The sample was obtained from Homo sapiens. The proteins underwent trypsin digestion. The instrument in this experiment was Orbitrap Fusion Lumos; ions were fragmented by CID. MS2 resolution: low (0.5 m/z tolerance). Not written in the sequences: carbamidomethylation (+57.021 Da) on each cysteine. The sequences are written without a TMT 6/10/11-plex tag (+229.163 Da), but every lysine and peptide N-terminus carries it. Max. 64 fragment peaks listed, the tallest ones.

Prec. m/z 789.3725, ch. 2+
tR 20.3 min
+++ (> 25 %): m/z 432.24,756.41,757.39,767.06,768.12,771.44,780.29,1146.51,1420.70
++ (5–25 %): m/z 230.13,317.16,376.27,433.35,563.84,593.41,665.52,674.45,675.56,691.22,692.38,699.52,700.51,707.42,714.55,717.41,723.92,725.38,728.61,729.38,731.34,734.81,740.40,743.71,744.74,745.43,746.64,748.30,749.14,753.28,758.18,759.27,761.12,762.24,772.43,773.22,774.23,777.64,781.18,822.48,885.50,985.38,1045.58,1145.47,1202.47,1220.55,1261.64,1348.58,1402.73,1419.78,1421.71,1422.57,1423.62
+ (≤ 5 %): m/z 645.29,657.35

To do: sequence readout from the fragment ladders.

Precursor m/z 789.3725, charge 2+, neutral mass 1576.730 Da.

y series (read from the C-terminus; start 19.018, water plus a proton):
y1 376.27: +357.25 = K(+229.16)
y3 593.41: +217.14 = a gap consistent with C(+57.02) + G
y4 756.41: +163.00 = Y
y5 885.50: +129.09 = E
y6 1045.58: +160.08 = C(+57.02)
y7 1146.51: +100.93 = T
y8 1261.64: +115.13 = D
Interval from the last y ion to the full peptide (MH+): 316.10 = S with the terminal +229.16

The b-ion series, read from the N-terminus, with a start of 1.007 (one proton):
b1 317.16: +316.15 = S with the terminal +229.16
b2 432.24: +115.08 = D
b(n) 822.48: +390.24 = unidentified residues
b(n) 985.38: +162.90 = Y
b(n) 1145.47: +160.09 = C(+57.02)
b(n) 1202.47: +57.00 = G
Last b ion to whole peptide (MH+, less water): 357.26 = K(+229.16)

The peptide that matches is SDTCEYCGK, with a calculated mass of 1576.727 Da.

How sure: almost certain, 99%
Matched peaks:
  317.16 b1
  376.27 y1
  432.24 b2
  593.41 y3
  665.52 a4
  756.41 y4
  780.29 precursor-H2O++
  822.48 b5
  885.50 y5
  985.38 b6
  1045.58 y6
  1145.47 b7
  1146.51 y7
  1202.47 b8
  1261.64 y8